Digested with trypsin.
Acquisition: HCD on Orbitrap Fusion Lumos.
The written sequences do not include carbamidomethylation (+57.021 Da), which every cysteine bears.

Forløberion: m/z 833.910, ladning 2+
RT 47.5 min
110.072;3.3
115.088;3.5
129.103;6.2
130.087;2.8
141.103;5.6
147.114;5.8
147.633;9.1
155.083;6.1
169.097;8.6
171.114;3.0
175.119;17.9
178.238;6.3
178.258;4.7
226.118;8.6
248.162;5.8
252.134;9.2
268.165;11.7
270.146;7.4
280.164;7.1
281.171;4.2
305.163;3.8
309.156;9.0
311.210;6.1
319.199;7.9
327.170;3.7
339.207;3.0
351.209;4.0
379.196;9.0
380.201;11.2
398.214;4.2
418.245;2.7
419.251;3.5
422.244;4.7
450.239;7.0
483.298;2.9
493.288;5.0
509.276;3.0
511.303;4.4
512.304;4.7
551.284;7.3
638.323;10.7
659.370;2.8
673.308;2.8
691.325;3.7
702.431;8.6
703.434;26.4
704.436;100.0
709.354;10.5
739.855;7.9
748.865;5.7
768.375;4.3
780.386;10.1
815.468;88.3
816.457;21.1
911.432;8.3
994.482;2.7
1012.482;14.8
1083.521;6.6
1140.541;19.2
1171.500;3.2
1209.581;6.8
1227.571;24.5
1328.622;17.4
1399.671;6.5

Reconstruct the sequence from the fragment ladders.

Precursor m/z 833.910 at 2+ works out to 1665.805 Da neutral mass.

With water plus a proton (19.018) as the starting point, the y ladder from the C-terminus reads:
y1 147.114: +128.096 = K
y2 248.162: +101.048 = T
y3 319.199: +71.037 = A
y4 450.239: +131.040 = M
y5 551.284: +101.045 = T
y6 638.323: +87.039 = S
y7 709.354: +71.031 = A
y8 780.386: +71.032 = A
y9 911.432: +131.046 = M
y10 1012.482: +101.050 = T
y11 1083.521: +71.039 = A
y12 1140.541: +57.020 = G
y13 1227.571: +87.030 = S
y14 1328.622: +101.051 = T
y15 1399.671: +71.049 = A
From the last y ion to the intact peptide (MH+): 267.14 = a gap of unknown composition

b series, reading in from the N-terminus, initial value a proton (1.007):
b2 171.114: +170.107 = a gap (could be A + V, or G + L/I, in either order)
b3 268.165: +97.051 = P
b4 339.207: +71.042 = A

So far the sequence reads {170.107}PATSGATMAASTMATK, with masses in place of the unread parts.

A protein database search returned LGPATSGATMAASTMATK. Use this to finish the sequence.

170.107 = LG (calculated 170.106)
The peptide's calculated mass is 1665.807 Da.

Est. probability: 0.99
Peak identities: y1+ at 147.114; y2+ at 248.162; y3+ at 319.199; y4+ at 450.239; y5+ at 551.284; y6+ at 638.323; y7+ at 709.354; y8+ at 780.386; y9+ at 911.432; y10+ at 1012.482; y11+ at 1083.521; y12+ at 1140.541; y13+ at 1227.571; y14+ at 1328.622; y15+ at 1399.671; y16++ at 748.865; b2+ at 171.114; b3+ at 268.165; b4+ at 339.207; y1-H2O+ at 129.103; y1-NH3+ at 130.087; y10-H2O+ at 994.482; y13-H2O+ at 1209.581; y15-H2O++ at 691.325; y16-H2O++ at 739.855; y17-H2O++ at 768.375; b5-H2O+ at 422.244; b6-H2O+ at 509.276; a4+ at 311.210; internal GPA at 226.118; internal PAT-H2O at 252.134; internal PAT at 270.146; internal GPAT at 327.170